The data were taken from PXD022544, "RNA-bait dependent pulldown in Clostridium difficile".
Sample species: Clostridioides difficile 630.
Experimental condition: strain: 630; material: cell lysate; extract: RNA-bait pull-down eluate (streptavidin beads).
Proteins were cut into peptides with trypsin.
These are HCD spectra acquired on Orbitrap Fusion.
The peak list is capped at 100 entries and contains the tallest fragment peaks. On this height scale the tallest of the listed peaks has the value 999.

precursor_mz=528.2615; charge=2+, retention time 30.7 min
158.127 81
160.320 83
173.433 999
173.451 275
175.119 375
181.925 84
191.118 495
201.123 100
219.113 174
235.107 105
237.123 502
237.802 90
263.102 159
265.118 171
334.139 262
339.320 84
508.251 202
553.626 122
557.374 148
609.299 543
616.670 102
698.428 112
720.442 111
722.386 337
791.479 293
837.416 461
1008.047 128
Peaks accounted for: {"y1 +R": 175.119, "y4 +FAD": 508.251, "y5 +T": 609.299, "y6 +I": 722.386, "y7 +D": 837.416, "b2 +AF": 219.113, "b3 +D": 334.139, "a2": 191.118, "internal FD-CO": 235.107, "internal FD": 263.102}
Rank 1: AFDITFADR [0.99]
Formula: C48H70N12O15
Error: +0.1 ppm
Explained intensity: 47%
Bonds covered: 5 of 8
From protein: Proline--tRNA ligase 2 (proS2, Q18CD7)
Taxon: Clostridioides difficile
Neutral mass: 1054.508 Da